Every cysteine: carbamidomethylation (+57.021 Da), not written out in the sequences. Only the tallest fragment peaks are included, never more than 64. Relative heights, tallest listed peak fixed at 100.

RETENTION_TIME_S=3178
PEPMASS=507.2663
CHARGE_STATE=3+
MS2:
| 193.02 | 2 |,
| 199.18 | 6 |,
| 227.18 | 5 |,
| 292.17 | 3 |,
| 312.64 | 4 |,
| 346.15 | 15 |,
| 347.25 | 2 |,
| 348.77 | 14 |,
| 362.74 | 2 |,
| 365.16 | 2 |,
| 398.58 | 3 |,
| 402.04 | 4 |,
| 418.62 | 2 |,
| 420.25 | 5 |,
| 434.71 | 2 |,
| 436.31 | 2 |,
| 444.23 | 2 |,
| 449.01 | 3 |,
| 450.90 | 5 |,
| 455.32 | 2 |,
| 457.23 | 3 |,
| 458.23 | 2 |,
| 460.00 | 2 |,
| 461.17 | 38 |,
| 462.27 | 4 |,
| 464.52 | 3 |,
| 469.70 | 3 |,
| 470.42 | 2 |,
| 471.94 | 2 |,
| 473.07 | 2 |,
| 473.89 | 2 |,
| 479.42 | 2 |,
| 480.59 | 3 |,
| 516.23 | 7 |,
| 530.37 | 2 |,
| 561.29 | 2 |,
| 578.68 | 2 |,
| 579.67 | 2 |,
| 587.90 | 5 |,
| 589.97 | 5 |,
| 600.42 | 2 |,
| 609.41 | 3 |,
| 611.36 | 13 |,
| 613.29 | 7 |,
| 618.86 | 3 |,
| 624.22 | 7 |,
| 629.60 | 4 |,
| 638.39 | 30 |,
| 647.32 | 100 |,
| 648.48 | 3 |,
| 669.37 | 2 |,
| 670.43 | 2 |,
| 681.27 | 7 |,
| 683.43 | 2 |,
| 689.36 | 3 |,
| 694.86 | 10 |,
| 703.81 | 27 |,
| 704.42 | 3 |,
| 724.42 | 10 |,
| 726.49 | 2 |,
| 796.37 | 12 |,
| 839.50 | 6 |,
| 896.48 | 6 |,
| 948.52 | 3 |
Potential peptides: no reliable match
Neutral mass: 1518.777 Da

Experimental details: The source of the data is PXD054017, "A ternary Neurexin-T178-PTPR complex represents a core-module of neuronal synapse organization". Species in the dataset: Mus musculus and Rattus norvegicus. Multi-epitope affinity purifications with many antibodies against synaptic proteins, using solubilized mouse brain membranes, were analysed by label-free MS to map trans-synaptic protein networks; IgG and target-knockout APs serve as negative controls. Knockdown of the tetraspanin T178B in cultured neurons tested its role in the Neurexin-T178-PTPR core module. The digestion used trypsin. Low-resolution MS/MS; allow 0.5 m/z on fragment masses.